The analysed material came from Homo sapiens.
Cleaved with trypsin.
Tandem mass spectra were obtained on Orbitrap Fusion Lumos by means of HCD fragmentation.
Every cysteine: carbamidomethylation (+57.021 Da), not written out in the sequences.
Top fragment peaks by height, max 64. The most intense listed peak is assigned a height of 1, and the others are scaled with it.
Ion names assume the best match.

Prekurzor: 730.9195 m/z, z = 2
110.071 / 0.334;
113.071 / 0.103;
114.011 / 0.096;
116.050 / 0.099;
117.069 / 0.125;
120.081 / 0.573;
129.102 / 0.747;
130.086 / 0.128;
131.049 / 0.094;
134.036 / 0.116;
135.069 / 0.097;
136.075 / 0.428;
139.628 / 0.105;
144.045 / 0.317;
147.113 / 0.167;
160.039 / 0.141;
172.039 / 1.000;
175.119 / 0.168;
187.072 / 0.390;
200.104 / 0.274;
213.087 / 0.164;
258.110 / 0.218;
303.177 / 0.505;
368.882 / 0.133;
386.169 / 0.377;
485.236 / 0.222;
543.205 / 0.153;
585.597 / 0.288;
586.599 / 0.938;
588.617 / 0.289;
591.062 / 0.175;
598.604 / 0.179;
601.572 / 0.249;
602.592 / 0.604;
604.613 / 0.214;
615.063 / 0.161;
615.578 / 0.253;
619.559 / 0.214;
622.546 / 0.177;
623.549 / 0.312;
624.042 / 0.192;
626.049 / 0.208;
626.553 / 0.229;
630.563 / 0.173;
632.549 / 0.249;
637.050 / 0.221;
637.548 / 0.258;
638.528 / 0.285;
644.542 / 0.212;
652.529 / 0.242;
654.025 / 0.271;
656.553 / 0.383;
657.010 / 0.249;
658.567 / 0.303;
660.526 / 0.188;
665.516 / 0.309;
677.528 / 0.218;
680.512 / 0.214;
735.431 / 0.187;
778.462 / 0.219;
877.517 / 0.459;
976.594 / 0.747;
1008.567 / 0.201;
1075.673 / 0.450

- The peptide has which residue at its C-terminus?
  That is lysine (K).

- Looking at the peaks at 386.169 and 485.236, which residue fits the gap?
  For a gap of 99.067, the match is valine (V), with residue mass 99.068.

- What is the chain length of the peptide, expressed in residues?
  A total of 14 residues.

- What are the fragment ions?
  147.11 = y1 +K, 778.46 = y7, 877.52 = y8 +V, 976.59 = y9 +V, 1075.67 = y10 +V, 187.07 = b2 +DA, 258.11 = b3 +A, 386.17 = b4 +Q, 485.24 = b5 +V, 129.10 = y1-18, 130.09 = y1-17, 120.08 = imm. F

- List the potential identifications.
  DAAQVVVAGRSIFK
Confidence: 0.99

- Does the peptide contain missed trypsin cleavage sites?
  Total missed: 1 (after R10).

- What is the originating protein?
  GATOR2 complex protein WDR24 (WDR24, Q96S15), residues 37 to 50.

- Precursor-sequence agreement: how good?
  The mass error is +6.7 ppm, as the calculated m/z is 730.9146.

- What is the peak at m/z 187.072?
  m/z 187.072 = b2; the first 2 residues (DA), charge 1+.